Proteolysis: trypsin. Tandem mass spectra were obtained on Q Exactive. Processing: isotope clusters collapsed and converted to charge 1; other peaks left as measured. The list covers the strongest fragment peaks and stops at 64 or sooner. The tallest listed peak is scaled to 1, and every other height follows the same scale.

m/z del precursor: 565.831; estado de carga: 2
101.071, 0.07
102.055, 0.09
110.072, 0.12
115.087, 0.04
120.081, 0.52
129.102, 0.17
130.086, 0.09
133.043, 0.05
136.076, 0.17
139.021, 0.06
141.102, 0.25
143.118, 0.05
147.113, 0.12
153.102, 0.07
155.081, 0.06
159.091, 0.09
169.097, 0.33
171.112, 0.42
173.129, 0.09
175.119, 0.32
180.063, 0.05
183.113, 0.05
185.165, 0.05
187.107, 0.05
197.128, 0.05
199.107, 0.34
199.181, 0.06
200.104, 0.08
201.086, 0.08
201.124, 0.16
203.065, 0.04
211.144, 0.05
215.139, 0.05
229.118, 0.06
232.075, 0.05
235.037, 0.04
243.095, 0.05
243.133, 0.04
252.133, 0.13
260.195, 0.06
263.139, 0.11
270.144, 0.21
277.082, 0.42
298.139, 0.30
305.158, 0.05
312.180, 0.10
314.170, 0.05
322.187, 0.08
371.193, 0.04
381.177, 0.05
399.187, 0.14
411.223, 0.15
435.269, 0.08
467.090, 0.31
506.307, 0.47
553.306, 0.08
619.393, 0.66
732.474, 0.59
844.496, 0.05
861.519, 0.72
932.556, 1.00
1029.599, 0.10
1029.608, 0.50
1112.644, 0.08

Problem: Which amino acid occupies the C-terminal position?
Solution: R, arginine.

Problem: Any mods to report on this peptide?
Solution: None.

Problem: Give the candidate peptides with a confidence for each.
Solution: TPAELLALFR
Confidence in the match: firm, 99%

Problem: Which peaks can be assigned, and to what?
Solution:
mz,ion
102.055,E immonium
120.081,F immonium
141.102,internal PA-CO
169.097,internal PA
171.112,a2+
175.119,y1+
199.107,b2+
201.086,internal AE
215.139,internal EL-CO
243.133,internal EL
252.133,b3-H2O+
270.144,b3+
298.139,internal PAE
305.158,y2-NH3+
314.170,internal AEL
322.187,y2+
371.193,a4+
381.177,b4-H2O+
399.187,b4+
411.223,internal PAEL
435.269,y3+
506.307,y4+
619.393,y5+
732.474,y6+
844.496,y7-NH3+
861.519,y7+
932.556,y8+
1029.608,y9+

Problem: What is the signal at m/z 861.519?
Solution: m/z 861.519: y7+, the last 7 residues (ELLALFR), charge 1+.

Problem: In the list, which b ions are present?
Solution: b2, b3 and b4.

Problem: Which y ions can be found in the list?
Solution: y1, y2, y3, y4, y5, y6, y7, y8 and y9.